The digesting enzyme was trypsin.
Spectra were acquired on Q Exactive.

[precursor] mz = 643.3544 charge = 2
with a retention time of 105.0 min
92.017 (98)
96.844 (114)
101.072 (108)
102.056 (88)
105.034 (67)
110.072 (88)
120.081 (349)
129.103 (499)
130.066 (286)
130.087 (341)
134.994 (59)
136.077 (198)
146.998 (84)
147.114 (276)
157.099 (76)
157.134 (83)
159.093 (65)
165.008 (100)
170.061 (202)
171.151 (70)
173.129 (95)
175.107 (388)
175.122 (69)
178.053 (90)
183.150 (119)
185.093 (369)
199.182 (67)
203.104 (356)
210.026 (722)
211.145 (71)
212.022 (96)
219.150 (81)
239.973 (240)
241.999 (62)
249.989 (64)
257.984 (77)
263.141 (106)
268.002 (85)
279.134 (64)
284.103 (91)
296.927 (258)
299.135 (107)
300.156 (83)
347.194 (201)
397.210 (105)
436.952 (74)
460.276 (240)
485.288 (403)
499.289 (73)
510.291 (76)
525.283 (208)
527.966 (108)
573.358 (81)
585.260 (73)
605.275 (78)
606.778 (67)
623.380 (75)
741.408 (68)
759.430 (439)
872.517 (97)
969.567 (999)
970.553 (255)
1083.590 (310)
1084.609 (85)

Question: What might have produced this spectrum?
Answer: {"TTNPIDALLAEK": "secure, 99%"}

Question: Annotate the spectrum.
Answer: Imm-E = 102.056 | y1-H2O = 129.103 | y1-NH3 = 130.087 | y1 = 147.114 | a2 = 175.107 | PI-CO internal = 183.150 | b2-H2O = 185.093 | b2 = 203.104 | PI internal = 211.145 | b3-H2O = 299.135 | IDA internal = 300.156 | y3 = 347.194 | PIDA internal = 397.210 | y4 = 460.276 | y9 2+ = 485.288 | PIDAL internal = 510.291 | y5 = 573.358 | PIDALL internal = 623.380 | y7-H2O = 741.408 | y7 = 759.430 | y8 = 872.517 | y9 = 969.567